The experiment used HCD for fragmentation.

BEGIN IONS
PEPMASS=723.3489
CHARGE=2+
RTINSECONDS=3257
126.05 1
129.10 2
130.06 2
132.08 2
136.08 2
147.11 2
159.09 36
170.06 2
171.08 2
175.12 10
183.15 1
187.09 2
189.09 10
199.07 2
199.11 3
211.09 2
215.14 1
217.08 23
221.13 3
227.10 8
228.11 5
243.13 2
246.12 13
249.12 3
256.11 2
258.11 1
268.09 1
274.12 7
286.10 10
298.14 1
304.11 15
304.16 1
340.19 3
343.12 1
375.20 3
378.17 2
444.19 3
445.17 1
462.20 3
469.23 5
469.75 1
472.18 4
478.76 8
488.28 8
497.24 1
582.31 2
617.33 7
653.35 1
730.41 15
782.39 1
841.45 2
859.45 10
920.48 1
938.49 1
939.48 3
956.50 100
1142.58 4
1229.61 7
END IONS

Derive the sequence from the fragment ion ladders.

With m/z 723.3489 and charge 2+, the precursor has a neutral mass of 1444.683 Da.

Stepping through the y ions from the C-terminus, beginning from water plus a proton (19.018):
y1 175.12: +156.10 = R
y2 304.16: +129.04 = E
y3 375.20: +71.04 = A
y4 488.28: +113.08 = L/I
y5 617.33: +129.05 = E
y6 730.41: +113.08 = L/I
y7 859.45: +129.04 = E
y8 956.50: +97.05 = P
y9 1142.58: +186.08 = W
y10 1229.61: +87.03 = S
Delta (MH+ - last y): 216.08 = a mass that would fit D + T, or E + S

Starting from a proton (1.007), the b series reads from the N-terminus:
b2 217.08: +216.07 = a mass that would fit D + T, or E + S
b3 304.11: +87.03 = S

From these steps alone: <gap 216.07>SWPELELAER. Leu and Ile weigh the same, so both are written L.

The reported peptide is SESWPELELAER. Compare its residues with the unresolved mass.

Gap 216.07 -> SE (216.075)
The whole peptide comes to 1444.683 Da, against 1444.683 measured.

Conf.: 99%
Peak labels: 175.12 (y1) | 304.16 (y2) | 375.20 (y3) | 488.28 (y4) | 617.33 (y5) | 730.41 (y6) | 859.45 (y7) | 956.50 (y8) | 478.76 (y8 2+) | 1142.58 (y9) | 1229.61 (y10) | 217.08 (b2) | 304.11 (b3) | 841.45 (y7-H2O) | 938.49 (y8-H2O) | 939.48 (y8-NH3) | 469.75 (y8-H2O 2+) | 199.07 (b2-H2O) | 286.10 (b3-H2O) | 472.18 (b4-H2O) | 189.09 (a2) | 199.11 (int. PE-CO) | 215.14 (int. EL-CO) | 227.10 (int. PE) | 243.13 (int. EL) | 246.12 (int. SW-CO) | 256.11 (int. SW-H2O) | 274.12 (int. SW) | 340.19 (int. PEL) | 469.23 (int. PELE) | 582.31 (int. PELEL) | 653.35 (int. PELELA) | 159.09 (immonium W)